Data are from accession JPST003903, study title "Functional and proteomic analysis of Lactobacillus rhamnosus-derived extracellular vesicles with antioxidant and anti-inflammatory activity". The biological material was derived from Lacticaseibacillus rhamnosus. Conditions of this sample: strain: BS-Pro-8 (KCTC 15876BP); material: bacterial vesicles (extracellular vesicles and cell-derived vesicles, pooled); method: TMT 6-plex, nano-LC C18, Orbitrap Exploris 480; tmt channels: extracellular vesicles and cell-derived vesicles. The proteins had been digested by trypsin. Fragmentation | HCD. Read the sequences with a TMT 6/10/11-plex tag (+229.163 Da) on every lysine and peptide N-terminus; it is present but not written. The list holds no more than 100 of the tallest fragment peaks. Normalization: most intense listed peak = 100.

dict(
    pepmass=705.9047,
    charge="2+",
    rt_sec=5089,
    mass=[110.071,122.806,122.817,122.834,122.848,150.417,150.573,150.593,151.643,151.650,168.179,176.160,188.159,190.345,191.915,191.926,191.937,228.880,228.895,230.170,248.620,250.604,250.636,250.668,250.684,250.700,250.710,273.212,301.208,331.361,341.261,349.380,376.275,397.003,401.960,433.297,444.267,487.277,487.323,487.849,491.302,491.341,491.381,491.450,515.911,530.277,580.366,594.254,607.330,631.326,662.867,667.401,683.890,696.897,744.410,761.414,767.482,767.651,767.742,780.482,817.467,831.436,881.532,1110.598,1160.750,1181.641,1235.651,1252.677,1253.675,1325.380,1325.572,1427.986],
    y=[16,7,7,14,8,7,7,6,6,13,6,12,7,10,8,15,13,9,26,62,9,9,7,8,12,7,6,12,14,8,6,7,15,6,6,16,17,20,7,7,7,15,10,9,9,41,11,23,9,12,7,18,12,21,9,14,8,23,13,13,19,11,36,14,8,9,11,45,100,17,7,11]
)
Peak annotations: 376.275 y(1) +K; 433.297 y(2) +G; 580.366 y(3) +F; 667.401 y(4) +S; 780.482 y(5) +L; 881.532 y(6) +T; 1110.598 y(8) +ND; 301.208 b(1) +A; 530.277 b(3) +ND; 631.326 b(4) +T; 744.410 b(5) +L; 831.436 b(6) +S; 273.212 a(1); 696.897 precursor-18^2; 230.170 whole tag
Proposed peptides:
* ANDTLSFGK, 99%
Modified residues: only the fixed ones
Molecular formula: C57[13C]8H105N13[15N]2O19
Calculated monoisotopic mass: 1409.7920 Da
Error: +2.0 ppm
Bonds covered: 7 of 8
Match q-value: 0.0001